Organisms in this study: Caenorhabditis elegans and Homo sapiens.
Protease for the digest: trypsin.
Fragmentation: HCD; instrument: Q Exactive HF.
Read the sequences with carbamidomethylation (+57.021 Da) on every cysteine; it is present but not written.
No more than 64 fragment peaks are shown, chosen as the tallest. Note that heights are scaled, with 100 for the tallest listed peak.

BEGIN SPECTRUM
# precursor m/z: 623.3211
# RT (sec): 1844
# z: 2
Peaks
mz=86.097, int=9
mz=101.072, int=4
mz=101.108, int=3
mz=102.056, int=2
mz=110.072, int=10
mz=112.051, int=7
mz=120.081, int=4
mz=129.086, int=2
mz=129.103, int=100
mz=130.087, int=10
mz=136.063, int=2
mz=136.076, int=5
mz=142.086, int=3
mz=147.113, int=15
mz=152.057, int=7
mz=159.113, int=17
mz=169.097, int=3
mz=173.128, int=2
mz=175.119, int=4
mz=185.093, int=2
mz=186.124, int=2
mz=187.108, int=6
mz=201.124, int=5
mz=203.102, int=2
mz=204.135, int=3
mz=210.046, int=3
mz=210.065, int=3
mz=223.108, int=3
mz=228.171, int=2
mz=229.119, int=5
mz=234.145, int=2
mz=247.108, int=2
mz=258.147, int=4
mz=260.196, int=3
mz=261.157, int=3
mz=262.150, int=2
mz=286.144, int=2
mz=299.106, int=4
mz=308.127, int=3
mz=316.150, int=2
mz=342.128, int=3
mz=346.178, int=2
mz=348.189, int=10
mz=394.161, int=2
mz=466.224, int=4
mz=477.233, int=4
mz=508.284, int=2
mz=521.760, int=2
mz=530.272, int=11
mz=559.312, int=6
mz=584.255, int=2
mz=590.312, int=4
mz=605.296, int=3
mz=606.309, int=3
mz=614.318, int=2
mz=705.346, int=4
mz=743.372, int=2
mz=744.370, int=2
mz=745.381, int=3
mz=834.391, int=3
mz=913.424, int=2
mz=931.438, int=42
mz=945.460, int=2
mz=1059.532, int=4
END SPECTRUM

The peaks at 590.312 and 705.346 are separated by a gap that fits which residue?
The residue matching the gap of 115.034 is aspartate (D), residue mass 115.027.

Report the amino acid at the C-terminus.
K (lysine).

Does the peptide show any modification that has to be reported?
No, there is none to report.

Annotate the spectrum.
147.113 y1 +K | 204.135 y2 +G | 261.157 y3 +G | 348.189 y4 +S | 477.233 y5 +E | 590.312 y6 +L | 705.346 y7 +D | 834.391 y8 +E | 931.438 y9 +P | 466.224 y9^2 | 1059.532 y10 +K | 530.272 y10^2 | 187.108 b2 +SV | 521.760 b10^2 | 129.103 y1-H2O | 130.087 y1-NH3 | 186.124 y2-H2O | 913.424 y9-H2O | 169.097 b2-H2O | 159.113 a2 | 614.318 parent-H2O^2 | 342.128 internal PED | 584.255 internal PEDLE | 86.097 immonium L/I | 101.108 immonium K | 102.056 immonium E

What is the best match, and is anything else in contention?
SVKPEDLESGGK
Confidence: 99%
Other contenders: n/a